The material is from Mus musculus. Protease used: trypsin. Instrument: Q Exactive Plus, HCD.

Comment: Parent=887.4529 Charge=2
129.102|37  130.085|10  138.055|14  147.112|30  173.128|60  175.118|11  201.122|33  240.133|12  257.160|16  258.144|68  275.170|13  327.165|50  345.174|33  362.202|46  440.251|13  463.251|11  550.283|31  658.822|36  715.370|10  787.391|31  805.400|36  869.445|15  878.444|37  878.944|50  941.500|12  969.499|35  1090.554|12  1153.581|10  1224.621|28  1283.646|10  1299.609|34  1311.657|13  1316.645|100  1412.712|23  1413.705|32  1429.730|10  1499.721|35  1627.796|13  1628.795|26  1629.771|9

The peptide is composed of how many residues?
A total of 17 residues.

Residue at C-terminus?
Lysine [K].

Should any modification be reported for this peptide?
The answer is no.

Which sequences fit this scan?
SIGSLPEREPSASTSQK, 99%

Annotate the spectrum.
129.102: y1-H2O, 130.085: y1-NH3, 147.112: y1, 173.128: a2, 201.122: b2, 240.133: b3-H2O, 257.160: y2-H2O, 258.144: b3, 275.170: y2, 327.165: b4-H2O, 345.174: b4, 362.202: y3, 440.251: b5-H2O, 463.251: y4, 550.283: y5, 658.822: y12++, 715.370: y13++, 787.391: y15++, 805.400: y8, 878.444: p-H2O++, 878.944: p-NH3++, 941.500: a9, 969.499: b9, 1090.554: y10, 1153.581: b11, 1224.621: b12, 1299.609: y12-NH3, 1311.657: b13, 1316.645: y12, 1412.712: b14, 1413.705: b14 M+1, 1429.730: y13, 1499.721: b15, 1627.796: b16, 1628.795: b16 M+1

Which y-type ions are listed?
y1, y2, y3, y4, y5, y8, y10, y12, y13 and y15.

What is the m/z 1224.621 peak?
m/z 1224.621 corresponds to b12, i.e. the first 12 residues (SIGSLPEREPSA), charge 1+.

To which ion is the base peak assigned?
The ion at m/z 1316.645 is y12, corresponding to the last 12 residues (PEREPSASTSQK), charge 1+.

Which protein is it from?
G protein-regulated inducer of neurite outgrowth 1 (Gprin1, Q3UNH4), residues 665 to 681.